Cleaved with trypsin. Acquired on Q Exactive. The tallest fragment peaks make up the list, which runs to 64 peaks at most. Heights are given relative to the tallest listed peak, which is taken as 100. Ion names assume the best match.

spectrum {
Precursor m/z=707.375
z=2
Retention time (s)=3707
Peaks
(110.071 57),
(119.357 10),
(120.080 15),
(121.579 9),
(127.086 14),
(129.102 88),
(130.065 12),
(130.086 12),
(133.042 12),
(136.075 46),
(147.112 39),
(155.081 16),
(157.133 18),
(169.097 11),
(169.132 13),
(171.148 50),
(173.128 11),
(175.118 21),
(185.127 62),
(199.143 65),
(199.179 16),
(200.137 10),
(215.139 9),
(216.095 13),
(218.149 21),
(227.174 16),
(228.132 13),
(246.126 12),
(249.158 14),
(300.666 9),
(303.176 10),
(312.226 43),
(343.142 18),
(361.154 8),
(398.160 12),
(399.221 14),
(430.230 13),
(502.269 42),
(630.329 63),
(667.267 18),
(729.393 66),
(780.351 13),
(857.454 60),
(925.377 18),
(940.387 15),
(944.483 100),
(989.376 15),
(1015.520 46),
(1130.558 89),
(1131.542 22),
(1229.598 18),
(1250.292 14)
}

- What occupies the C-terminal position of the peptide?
  The residue is arginine (R).

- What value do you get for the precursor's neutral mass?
  Subtract 1.00728 from the m/z and multiply the result by 2: 1412.735 Da.

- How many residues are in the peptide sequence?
  Peptide length = 15 residues.

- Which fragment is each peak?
  175.118 -> y1 +R, 303.176 -> y3 +GA, 502.269 -> y6 +GAA, 630.329 -> y7 +Q, 729.393 -> y8 +V, 857.454 -> y9 +Q, 944.483 -> y10 +S, 1015.520 -> y11 +A, 1130.558 -> y12 +D, 185.127 -> b2 +LA, 399.221 -> b4 +VD, 157.133 -> a2, 200.137 -> internal QV-CO, 216.095 -> internal SQ, 228.132 -> internal QV

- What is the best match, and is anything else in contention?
  LAVDASQVQGAAGAR (99%)

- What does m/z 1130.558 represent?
  That peak, m/z 1130.558, is y12: the last 12 residues (DASQVQGAAGAR), charge 1+.